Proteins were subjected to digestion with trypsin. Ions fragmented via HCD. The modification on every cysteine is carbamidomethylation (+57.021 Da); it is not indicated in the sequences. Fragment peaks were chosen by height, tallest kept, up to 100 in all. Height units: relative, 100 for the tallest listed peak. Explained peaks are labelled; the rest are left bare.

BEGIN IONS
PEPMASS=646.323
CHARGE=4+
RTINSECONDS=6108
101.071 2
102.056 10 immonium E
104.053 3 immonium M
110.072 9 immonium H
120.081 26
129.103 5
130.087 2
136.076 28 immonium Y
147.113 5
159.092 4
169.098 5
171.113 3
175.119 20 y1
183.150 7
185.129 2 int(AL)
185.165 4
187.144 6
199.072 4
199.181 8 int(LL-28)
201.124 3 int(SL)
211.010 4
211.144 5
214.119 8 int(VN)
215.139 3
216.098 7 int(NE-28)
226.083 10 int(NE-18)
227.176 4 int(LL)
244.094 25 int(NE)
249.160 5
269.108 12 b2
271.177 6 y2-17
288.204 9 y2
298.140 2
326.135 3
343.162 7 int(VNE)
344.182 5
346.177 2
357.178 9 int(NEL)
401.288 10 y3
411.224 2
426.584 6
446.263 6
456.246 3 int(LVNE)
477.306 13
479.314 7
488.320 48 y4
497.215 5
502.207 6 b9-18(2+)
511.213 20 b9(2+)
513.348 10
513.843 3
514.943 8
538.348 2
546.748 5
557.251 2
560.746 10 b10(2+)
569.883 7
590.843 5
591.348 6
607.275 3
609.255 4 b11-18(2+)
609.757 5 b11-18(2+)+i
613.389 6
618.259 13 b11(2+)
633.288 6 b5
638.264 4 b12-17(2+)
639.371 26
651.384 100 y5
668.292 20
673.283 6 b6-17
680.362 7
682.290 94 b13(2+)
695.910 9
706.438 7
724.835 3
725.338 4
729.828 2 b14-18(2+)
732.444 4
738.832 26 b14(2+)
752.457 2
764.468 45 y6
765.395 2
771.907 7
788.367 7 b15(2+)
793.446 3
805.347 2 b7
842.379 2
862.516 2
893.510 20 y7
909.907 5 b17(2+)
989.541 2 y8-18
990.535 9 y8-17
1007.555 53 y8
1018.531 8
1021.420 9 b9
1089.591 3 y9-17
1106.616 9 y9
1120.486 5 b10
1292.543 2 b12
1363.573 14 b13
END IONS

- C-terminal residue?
  Arginine, symbol R.

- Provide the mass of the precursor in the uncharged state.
  Applying (m/z − 1.00728) × 4 yields 2581.263 Da.

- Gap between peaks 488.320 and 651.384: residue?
  The gap is 163.064, which matches tyrosine (Y), residue mass 163.063.

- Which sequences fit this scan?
  MHNLHGDSEVDGALVNELYSLLR
Reliability: 99%